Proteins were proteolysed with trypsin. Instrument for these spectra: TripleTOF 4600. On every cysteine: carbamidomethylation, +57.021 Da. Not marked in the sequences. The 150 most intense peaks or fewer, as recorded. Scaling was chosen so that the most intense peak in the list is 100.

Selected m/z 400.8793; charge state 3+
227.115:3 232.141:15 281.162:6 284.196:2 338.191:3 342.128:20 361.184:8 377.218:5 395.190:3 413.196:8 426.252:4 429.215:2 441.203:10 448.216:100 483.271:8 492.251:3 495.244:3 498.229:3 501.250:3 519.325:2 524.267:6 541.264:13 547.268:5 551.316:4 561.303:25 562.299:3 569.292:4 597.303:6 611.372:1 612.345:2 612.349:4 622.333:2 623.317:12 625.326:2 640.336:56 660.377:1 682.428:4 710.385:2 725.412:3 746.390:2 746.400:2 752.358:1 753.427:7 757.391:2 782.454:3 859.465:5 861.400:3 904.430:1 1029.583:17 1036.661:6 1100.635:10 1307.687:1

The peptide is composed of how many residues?
The peptide has 11 residues.

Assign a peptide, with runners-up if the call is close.
AKPEDVISEGR (prob. 99%)

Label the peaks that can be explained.
  232.141 y(2)
  361.184 y(3)
  377.218 b(7)²⁺
  441.203 internal PEDV
  448.216 y(4)
  492.251 y(9)-H2O²⁺
  501.250 y(9)²⁺
  541.264 b(5)
  561.303 y(5)
  622.333 b(6)-H2O
  623.317 b(6)-NH3
  640.336 b(6)
  660.377 y(6)
  753.427 b(7)
  757.391 y(7)-H2O
  904.430 y(8)

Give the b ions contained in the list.
b5, b6 and b7.

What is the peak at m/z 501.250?
Ion y(9)²⁺ is the peak at m/z 501.250: the last 9 residues (PEDVISEGR), charge 2+.